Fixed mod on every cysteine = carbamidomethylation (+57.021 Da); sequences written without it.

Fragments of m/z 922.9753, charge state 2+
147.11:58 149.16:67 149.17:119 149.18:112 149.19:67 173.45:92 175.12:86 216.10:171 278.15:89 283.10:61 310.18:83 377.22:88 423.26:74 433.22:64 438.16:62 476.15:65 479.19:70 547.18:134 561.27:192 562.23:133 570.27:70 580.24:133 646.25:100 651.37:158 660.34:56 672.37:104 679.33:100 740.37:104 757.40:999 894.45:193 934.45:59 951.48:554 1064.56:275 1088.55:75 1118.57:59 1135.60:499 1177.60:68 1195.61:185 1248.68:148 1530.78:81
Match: TNVN[Ammonia-loss]GGAIALGHPVGASGNR, 0.70; or other, 0.30
Neutral mass: 1843.936 Da
What each peak is: y1 (175.12) | b2 (216.10) | int. N[Ammonia-loss]GGA (283.10) | y4 (433.22) | y6 (561.27) | b7-NH3 (580.24) | y7 (660.34) | y8-NH3 (740.37) | y8 (757.40) | y11 (1064.56) | b12 (1088.55) | y12-NH3 (1118.57) | y12 (1135.60) | y13 (1248.68) | y17 (1530.78)

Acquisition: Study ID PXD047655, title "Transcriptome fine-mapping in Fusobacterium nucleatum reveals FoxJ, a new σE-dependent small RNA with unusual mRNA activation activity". Species of origin: Fusobacterium nucleatum subsp. nucleatum ATCC 23726. Sample details: strain: ATCC 23726; material: cells; genome: NZ_CP028109.1. Protein cleavage by trypsin. Peptides were fragmented with HCD and the spectra were recorded on Orbitrap Fusion.